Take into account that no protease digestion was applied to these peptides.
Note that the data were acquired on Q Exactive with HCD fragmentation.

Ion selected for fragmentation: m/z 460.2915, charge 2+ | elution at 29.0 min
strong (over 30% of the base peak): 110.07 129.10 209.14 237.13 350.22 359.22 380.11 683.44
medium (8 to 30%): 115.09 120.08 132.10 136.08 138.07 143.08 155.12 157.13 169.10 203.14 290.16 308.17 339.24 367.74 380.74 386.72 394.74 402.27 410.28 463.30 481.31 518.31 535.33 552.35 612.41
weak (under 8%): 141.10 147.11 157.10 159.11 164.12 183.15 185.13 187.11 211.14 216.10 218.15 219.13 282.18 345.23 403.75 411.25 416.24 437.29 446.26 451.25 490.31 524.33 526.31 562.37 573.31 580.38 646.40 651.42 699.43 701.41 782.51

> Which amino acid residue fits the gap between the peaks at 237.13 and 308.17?
Delta = 71.04; match: alanine (A) (residue mass 71.04).

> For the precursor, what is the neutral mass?
That works out to 918.568 Da: (m/z − 1.00728) × 2.

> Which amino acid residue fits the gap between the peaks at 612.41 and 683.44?
Here the gap is 71.03, a match for alanine (A) with its residue mass of 71.04.

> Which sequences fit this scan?
HVAPLKAAL - firm

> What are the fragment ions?
110.07 imm(H), 115.09 int AA-28, 132.10 y1, 141.10 int AP-28, 143.08 int AA, 169.10 int AP, 183.15 int PL-28, 185.13 y2-18, 203.14 y2, 209.14 a2, 211.14 int PL, 237.13 b2, 282.18 int APL, 290.16 b3-18, 308.17 b3, 339.24 int PLK, 350.22 b7-18(2+), 359.22 b7(2+), 394.74 b8(2+), 402.27 y4, 410.28 int APLK, 481.31 int PLKAA, 490.31 a5, 518.31 b5, 612.41 y6, 646.40 b6, 683.44 y7, 699.43 b7-18, 782.51 y8

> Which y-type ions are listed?
y1, y2, y4, y6, y7 and y8.